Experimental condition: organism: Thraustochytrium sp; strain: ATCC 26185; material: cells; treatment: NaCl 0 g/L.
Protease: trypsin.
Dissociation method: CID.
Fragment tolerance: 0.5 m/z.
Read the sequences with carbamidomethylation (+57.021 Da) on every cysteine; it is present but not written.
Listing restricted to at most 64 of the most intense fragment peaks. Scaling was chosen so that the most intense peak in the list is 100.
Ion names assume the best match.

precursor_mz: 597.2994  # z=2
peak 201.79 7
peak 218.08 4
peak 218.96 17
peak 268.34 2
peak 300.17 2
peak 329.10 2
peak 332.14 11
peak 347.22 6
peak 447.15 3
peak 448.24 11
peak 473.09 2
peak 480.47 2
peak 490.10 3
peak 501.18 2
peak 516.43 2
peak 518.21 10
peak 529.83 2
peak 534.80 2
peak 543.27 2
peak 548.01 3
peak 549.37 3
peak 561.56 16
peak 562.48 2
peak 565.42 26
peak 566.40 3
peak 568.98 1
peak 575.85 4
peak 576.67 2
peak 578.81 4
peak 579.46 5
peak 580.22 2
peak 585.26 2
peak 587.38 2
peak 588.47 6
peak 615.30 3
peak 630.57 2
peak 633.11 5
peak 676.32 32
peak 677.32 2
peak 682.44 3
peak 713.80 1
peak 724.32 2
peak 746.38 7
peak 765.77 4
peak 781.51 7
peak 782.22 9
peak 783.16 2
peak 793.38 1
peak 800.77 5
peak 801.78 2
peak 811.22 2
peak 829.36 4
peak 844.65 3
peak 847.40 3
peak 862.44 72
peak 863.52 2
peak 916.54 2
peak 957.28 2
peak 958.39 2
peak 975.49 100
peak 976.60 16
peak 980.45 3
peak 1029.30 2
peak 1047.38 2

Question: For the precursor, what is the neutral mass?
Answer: 1192.584 Da = 2 × (m/z − 1.00728).

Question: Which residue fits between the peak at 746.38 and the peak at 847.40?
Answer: With a residue mass of 101.05, threonine (T) matches the gap of 101.02.

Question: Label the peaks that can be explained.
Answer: [(218.08, "y2"), (218.96, "b2"), (329.10, "y3-H2O"), (332.14, "b3"), (347.22, "y3"), (448.24, "y4"), (518.21, "b4"), (561.56, "y9^2+"), (588.47, "prec-H2O^2+"), (615.30, "b5-H2O"), (633.11, "b5"), (676.32, "y6"), (677.32, "y6 isotope"), (746.38, "b6"), (829.36, "b7-H2O"), (847.40, "b7"), (862.44, "y7"), (863.52, "y7 isotope"), (975.49, "y8"), (976.60, "y8 isotope"), (1047.38, "b9")]

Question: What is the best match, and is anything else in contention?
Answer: AM[+15.9949]LWDLTEAK - very high, 99%